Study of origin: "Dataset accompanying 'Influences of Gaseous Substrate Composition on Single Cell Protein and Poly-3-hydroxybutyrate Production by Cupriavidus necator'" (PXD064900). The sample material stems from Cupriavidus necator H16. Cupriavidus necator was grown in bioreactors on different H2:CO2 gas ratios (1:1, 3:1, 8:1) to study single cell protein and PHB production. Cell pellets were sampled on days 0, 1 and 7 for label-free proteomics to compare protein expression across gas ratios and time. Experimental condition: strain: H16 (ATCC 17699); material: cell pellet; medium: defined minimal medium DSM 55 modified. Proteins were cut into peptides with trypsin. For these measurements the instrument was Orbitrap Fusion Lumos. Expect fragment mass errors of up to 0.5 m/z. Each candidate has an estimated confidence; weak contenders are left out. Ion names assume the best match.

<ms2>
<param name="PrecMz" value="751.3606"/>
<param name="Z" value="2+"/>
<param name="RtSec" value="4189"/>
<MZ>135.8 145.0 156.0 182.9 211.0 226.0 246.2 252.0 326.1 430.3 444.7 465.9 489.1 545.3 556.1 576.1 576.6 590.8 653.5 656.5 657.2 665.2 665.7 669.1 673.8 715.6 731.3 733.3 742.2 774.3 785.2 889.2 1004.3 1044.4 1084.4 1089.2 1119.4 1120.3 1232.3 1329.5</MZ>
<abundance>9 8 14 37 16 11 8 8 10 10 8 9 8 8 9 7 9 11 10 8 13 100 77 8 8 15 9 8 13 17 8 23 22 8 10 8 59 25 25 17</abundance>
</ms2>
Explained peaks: {"246.2": "y_2 +AR", "430.3": "y_4 +AI", "545.3": "y_5 +D", "774.3": "y_7 +TQ", "889.2": "y_8 +D", "1004.3": "y_9 +D", "1119.4": "y_10 +D", "1232.3": "y_11 +L", "1329.5": "y_12 +P", "665.2": "y_12^2", "715.6": "y_13^2 +T", "156.0": "b_2-17", "252.0": "b_3-18", "145.0": "a_2", "1044.4": "a_10", "742.2": "precursor-18^2", "1120.3": "y_10 13C"}
Proposed peptide: ATPLDDDTQDAIAR (confident, 99%)
Elemental formula: C61H100N18O26 | Error: +0.7 ppm | Explained intensity: 55% | Bond coverage: 10 of 13 | Source protein: DUF6630 domain-containing protein (H16_B2468, Q0JYC4) | Neutral mass: 1500.707 Da | Order taken from the database: T8-Q9, A11-I12, A13-R14